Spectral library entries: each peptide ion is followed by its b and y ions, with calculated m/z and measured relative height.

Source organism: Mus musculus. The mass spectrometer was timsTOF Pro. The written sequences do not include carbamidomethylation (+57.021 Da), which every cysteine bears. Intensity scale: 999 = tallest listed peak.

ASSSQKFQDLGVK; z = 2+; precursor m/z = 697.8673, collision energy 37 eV
303.203 767 y3
333.140 967 b4
416.287 799 y4
461.199 431 b5
531.314 519 y5
589.294 999 b6
659.372 464 y6
736.362 616 b7
806.441 887 y7
864.421 536 b8
934.536 775 y8
979.448 80 b9
1062.594 488 y9
1092.532 272 b10

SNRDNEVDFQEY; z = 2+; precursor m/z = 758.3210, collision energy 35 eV
311.124 166 y2
358.183 310 b3
439.182 792 y3
473.210 176 b4
586.251 378 y4
587.253 450 b5
701.278 326 y5
716.296 647 b6
800.346 466 y6
815.364 999 b7
930.391 456 b8
1077.460 357 b9

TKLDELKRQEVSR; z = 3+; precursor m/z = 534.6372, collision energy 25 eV
343.234 435 b3
361.219 414 y3
451.762 478 y7^2
458.261 553 b4
508.304 263 y8^2
587.304 247 b5
618.321 215 y5
621.346 322 b10^2
630.339 714 y10^2
686.881 999 y11^2
750.928 435 y12^2
774.422 48 y6

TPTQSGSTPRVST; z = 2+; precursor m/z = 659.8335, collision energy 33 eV
300.155 286 b3
428.214 519 b4
462.267 233 y4
515.246 513 b5
559.320 579 y5
572.267 360 b6
659.299 320 b7
660.367 753 y6
747.400 686 y7
760.347 646 b8
804.421 300 y8
891.453 999 y9
1019.512 586 y10

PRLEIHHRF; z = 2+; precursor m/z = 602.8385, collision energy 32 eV
322.187 506 y2
367.245 237 b3
459.246 874 y3
496.288 612 b4
596.305 293 y4
609.372 400 b5
709.389 406 y5
746.431 999 b6
838.432 231 y6
883.490 119 b7
951.516 456 y7

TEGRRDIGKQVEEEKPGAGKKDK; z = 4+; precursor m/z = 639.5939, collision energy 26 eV
400.735 999 y8^2
571.307 769 b10^2
575.351 551 y5
646.388 655 y6
685.363 758 b12^2
703.410 700 y7
749.884 436 b13^2
800.462 735 y8
814.405 643 b14^2
878.453 539 b15^2

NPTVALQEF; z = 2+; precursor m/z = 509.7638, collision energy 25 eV
295.129 360 y2
412.219 349 b4
423.187 98 y3
483.256 435 b5
536.271 180 y4
596.340 627 b6
607.309 39 y5
706.377 129 y6
724.399 548 b7
807.425 231 y7
853.441 999 b8

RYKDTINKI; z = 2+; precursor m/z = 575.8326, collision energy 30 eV
320.172 201 b2
374.240 664 y3
448.267 247 b3
487.324 171 y4
563.294 727 b4
588.372 414 y5
664.341 430 b5
703.398 130 y6
777.425 999 b6
831.493 242 y7
891.468 899 b7
994.557 117 y8
1019.563 322 b8